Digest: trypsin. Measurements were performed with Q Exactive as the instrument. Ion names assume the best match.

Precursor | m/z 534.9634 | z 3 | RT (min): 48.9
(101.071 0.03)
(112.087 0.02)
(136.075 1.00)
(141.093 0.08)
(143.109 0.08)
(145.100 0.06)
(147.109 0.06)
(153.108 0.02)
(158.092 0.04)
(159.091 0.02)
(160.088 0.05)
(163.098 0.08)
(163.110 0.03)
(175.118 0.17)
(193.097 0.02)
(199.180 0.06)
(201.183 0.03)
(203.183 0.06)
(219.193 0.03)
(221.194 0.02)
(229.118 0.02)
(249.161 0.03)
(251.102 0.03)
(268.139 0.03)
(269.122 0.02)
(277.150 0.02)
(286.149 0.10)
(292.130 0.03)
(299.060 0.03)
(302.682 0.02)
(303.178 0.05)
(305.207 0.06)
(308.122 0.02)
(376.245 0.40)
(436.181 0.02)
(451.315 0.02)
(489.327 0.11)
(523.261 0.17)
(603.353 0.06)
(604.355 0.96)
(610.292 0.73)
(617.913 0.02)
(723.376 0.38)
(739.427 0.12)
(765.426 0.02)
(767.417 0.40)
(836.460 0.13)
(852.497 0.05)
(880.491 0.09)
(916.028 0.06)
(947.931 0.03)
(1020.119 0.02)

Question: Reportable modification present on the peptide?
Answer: Yes, it carries an iTRAQ 8-plex tag on the N-terminus and deamidation on N3.

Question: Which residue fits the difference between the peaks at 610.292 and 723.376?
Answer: The gap is 113.084, which matches leucine or isoleucine (L/I), residue mass 113.084.

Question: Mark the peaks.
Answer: 101.07: immonium Q; 112.09: immonium R-17; 136.08: immonium Y; 158.09: y1-17; 175.12: y1; 229.12: internal IN[Deamidated]; 286.15: y2-17; 292.13: internal YQ; 303.18: y2; 308.12: internal SGY; 376.25: b1; 436.18: internal SGYQ; 489.33: b2; 523.26: y4; 604.36: b3; 610.29: y5; 723.38: y6; 739.43: a4; 767.42: b4; 836.46: y7; 880.49: b5

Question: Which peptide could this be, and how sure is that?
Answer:
- [iTRAQ8plex]-AIN[Deamidated]YLISGYQR: secure, 99%

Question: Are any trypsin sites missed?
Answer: Zero.

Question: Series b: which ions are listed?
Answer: b1, b2, b3, b4 and b5.